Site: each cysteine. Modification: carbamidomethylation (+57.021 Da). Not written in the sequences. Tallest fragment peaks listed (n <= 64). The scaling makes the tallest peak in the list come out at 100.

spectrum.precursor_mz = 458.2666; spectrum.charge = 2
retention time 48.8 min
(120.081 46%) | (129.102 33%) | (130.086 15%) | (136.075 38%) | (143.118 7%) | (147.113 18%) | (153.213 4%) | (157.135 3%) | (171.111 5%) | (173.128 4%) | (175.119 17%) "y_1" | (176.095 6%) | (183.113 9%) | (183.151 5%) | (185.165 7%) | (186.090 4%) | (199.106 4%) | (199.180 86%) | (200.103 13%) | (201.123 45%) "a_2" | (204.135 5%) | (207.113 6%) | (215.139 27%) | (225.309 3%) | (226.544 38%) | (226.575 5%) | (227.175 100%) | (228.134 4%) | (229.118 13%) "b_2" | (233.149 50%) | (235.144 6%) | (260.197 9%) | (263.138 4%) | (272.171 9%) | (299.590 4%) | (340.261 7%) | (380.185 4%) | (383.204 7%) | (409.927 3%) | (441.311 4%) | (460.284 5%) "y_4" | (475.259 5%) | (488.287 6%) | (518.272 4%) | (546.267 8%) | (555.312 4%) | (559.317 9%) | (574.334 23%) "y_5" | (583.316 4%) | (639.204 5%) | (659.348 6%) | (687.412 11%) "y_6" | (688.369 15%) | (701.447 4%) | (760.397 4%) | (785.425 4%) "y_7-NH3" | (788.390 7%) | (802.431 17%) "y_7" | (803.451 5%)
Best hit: LDINATIR [strong, 95%]
From protein: Fructose-1,6-bisphosphatase (glpX, A0ABX5QSC3)
Taxon: Fervidobacterium changbaicum

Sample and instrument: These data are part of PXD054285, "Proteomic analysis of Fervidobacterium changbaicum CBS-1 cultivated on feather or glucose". Sample: Fervidobacterium changbaicum. Experimental condition: strain: CBS-1; genome: CP026721. Peptides were produced with trypsin as the protease. MS/MS acquired on Orbitrap Exploris 480.